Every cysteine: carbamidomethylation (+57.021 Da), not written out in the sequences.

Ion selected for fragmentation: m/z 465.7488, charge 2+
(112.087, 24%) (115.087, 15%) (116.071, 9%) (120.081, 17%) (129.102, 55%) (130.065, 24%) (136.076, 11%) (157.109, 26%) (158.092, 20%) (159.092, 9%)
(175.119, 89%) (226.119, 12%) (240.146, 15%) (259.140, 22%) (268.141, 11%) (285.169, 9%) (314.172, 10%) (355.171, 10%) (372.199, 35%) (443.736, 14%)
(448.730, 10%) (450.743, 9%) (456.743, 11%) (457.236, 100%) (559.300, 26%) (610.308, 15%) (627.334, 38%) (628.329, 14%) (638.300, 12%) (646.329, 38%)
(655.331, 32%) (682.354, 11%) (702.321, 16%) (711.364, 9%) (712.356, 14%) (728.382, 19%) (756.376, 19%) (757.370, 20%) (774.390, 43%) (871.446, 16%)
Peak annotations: {"175.12": "y1 +R", "559.30": "y4 +PWT", "646.33": "y5 +S", "774.39": "y6 +Q", "285.17": "b2 +RQ", "372.20": "b3 +S", "655.33": "b5 +PW", "756.38": "b6 +T", "157.11": "y1-H2O", "158.09": "y1-NH3", "259.14": "y2-NH3", "757.37": "y6-NH3", "268.14": "b2-NH3", "355.17": "b3-NH3", "638.30": "b5-NH3", "627.33": "a5", "728.38": "a6", "456.74": "precursor-H2O(2+)", "457.24": "precursor-NH3(2+)", "112.09": "imm. R-NH3", "159.09": "imm. W"}
Best candidate: RQSPWTR
Posterior probability: 99%
Formula: C40H63N15O11
Mass error: -0.1 ppm
Bonds covered: 5 of 6
Measured neutral mass: 929.483 Da

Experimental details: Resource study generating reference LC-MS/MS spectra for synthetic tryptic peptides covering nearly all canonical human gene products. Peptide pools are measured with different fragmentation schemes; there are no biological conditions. Sample conditions: run type: standard. Fragmentation was done with HCD. Origin: chemical peptide synthesis.